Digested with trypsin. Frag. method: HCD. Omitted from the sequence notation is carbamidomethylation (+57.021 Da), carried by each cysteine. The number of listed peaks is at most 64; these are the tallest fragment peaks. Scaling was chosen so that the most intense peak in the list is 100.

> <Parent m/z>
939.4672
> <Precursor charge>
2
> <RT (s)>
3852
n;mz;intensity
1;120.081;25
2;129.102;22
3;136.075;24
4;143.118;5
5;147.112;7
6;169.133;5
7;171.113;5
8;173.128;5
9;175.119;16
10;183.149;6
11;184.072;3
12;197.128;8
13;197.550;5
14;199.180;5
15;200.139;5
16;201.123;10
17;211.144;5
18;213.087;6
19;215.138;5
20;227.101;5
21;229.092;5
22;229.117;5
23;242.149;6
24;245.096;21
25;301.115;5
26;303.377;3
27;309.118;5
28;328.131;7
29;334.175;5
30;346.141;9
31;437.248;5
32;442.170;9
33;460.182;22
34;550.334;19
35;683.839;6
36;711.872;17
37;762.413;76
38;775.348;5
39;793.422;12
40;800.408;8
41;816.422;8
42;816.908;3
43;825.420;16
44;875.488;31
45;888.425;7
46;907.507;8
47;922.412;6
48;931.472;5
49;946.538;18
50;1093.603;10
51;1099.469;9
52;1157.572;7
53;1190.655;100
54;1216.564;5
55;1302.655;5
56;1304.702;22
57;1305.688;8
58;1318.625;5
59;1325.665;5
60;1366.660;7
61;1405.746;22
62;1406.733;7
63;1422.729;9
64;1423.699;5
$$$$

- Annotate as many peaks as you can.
  F immonium 120.081
Y immonium 136.075
y1 175.119
int(IP-CO) 183.149
int(DL-CO) 201.123
int(IP) 211.144
int(PD) 213.087
b2 229.092
int(DL) 229.117
int(PM[+15.9949]) 245.096
b3-NH3 309.118
int(PM[+15.9949]T-H2O) 328.131
int(PM[+15.9949]T) 346.141
y3 437.248
int(NPM[+15.9949]T) 460.182
y4 550.334
y6 762.413
y14-CH4SO++ 793.422
y14-H2O++ 816.422
y14-NH3++ 816.908
y14++ 825.420
y8 946.538
y9 1093.603
y10 1190.655
y11 1304.702
y12 1405.746

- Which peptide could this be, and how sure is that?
  1. NNPM[+15.9949]TNPFAIPDLYVR, 0.99